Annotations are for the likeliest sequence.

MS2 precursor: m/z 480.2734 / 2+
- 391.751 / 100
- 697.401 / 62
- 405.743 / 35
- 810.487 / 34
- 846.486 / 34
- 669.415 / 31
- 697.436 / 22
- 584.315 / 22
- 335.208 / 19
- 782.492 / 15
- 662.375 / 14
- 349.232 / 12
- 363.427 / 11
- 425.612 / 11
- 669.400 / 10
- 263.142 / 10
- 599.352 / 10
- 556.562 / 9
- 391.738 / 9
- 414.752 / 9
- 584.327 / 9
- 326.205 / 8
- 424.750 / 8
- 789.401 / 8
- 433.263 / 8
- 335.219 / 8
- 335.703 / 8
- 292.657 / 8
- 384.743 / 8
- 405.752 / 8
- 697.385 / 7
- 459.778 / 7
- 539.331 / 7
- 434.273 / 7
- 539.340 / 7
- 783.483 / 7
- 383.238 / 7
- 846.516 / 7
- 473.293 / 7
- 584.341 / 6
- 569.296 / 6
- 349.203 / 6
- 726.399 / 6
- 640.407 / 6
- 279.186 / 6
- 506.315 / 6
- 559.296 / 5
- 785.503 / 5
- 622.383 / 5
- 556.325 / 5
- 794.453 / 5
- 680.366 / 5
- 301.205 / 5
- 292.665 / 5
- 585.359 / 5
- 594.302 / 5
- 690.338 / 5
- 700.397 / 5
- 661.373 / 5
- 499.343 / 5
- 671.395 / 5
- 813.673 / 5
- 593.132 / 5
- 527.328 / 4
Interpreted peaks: 263.142 (y2 +LM) | 661.373 (y5 +REL) | 846.486 (y7 +GK) | 584.315 (b5) | 292.665 (b5(2+)) | 697.401 (b6 +L) | 349.203 (b6(2+)) | 810.487 (b7 +L) | 405.743 (b7(2+)) | 680.366 (b6-NH3) | 669.400 (a6) | 782.492 (a7) | 527.328 (internal-KREL)
Putative peptide: (ac)-AGKRELLM
Reliability: highly likely, 95%
Mass error: +5.5 ppm; Intensity explained: 33%; Source protein: 2-aminomuconic semialdehyde dehydrogenase (Aldh8a1, Q8BH00); Position in protein: 2-9; Taxon: Mus musculus; Neutral mass: 958.532 Da; Order not shown by the fragments: G2-K3, R4-E5

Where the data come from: Material from Mus musculus was analysed. These are peptides measured without any protease digest. Instrument = timsTOF HT.